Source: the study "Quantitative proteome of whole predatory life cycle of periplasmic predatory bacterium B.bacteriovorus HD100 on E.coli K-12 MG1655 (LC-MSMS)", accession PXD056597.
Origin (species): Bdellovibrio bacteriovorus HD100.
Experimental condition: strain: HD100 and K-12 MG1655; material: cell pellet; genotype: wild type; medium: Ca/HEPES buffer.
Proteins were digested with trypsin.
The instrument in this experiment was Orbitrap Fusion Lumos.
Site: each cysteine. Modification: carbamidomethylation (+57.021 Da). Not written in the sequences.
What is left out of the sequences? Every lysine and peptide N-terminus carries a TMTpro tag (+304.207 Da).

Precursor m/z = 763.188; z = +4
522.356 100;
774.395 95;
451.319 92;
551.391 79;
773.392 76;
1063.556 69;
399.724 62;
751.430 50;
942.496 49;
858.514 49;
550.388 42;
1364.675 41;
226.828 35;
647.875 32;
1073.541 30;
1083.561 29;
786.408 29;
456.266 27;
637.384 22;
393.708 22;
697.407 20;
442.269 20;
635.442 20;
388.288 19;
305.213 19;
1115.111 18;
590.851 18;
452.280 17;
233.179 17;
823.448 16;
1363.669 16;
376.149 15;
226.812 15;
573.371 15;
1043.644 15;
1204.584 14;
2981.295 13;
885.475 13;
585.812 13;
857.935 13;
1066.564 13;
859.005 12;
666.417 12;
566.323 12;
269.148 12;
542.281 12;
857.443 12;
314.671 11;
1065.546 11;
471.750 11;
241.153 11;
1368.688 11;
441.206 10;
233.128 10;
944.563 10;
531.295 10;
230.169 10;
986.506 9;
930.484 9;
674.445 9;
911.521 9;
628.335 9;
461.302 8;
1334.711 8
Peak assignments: 451.319 -> y(1) +K | 522.356 -> y(2) +A | 635.442 -> y(3) +I | 1334.711 -> y(9) | 751.430 -> y(14)+++ | 442.269 -> b(1) +H | 628.335 -> b(3) +GE | 314.671 -> b(3)++ | 399.724 -> b(5)++ +IG | 911.521 -> b(6) +L | 456.266 -> b(6)++ | 585.812 -> b(8)++ +MQ | 858.514 -> b(10)++ +IK | 1115.111 -> b(15)++ | 674.445 -> int QIK | 305.213 -> intact tag
Peptide: HGEIGLMQIKPDTAEWIAK (99%)
Monoisotopic mass: 3048.7252 Da
Explained intensity: 32%
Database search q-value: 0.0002
Protein: Soluble lytic murein transglycosylase (Bd2462, Q6MKD7)
Observed mass: 3048.723 Da
Stretches of unproven order: G2-E3, I4-G5, M7-Q8, I9-K10, P11-E15
Probable co-eluting peptide: FNYGVGMMPYDADAK (3+), giving 566.323 -> b(2) | 637.384 -> y(3) | 786.408 -> b(4) | 823.448 -> y(5) | 885.475 -> b(5) | 942.496 -> b(6) | 986.506 -> y(6) | 1073.541 -> b(7) | 1083.561 -> y(7) | 1204.584 -> b(8)